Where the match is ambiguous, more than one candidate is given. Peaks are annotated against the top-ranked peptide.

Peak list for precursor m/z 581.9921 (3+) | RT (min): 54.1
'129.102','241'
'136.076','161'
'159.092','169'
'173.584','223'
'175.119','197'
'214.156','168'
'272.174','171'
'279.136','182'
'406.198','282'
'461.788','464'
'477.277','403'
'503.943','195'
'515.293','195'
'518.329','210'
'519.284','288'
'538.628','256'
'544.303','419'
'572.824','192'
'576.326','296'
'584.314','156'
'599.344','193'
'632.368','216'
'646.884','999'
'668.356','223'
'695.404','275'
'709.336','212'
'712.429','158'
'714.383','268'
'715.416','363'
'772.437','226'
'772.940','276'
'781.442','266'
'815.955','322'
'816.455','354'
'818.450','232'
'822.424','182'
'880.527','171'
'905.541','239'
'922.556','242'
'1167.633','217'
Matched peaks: 646.884 = y11++, 461.788 = y8++, 544.303 = y14+++, 477.277 = y12+++, 715.416 = y12++, 816.455 = y14++ iso1, 815.955 = y14++, 576.326 = prec-NH3+++, 772.940 = y13++ iso1, 695.404 = y6-NH3+, 922.556 = y8+, 905.541 = y8-NH3+, 772.437 = y13++, 709.336 = b6+, 518.329 = y9++, 175.119 = y1+, 515.293 = y13+++, 599.344 = y5+, 822.424 = b7+, 272.174 = y2+, 712.429 = y6+
Possible identities:
#1 ISNHEQLPILGNRPR 99%
Molecular formula: C75H126N26O22
Theoretical neutral mass: 1742.9540 Da
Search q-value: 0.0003
Protein match: H-2 class II histocompatibility antigen gamma chain (Cd74, P04441)
Neutral mass: 1742.954 Da
Specificity: one end was not made by the enzyme
Residues the ladder does not order: E5-Q6, P8-I9, G11-R13

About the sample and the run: The sample comes from Mus musculus. The study compares the lacrimal gland proteome of a mouse model of Sjögren's disease and aqueous-deficient dry eye with wild-type control mice. Lacrimal glands from 38-week-old male NOD-derived NOR/LtJ mice and age- and sex-matched BALB/c controls were analysed by label-free quantitative proteomics. Experimental condition: material: lacrimal gland; strain: NOR/LtJ (NOD-derived); health: Sjögren's disease model (dry eye); time: 38 weeks of age; extract: urea lysate, S-Trap tryptic digest. Protease: trypsin. The measurements used Orbitrap Fusion ETD as the mass spectrometer and HCD for fragmentation.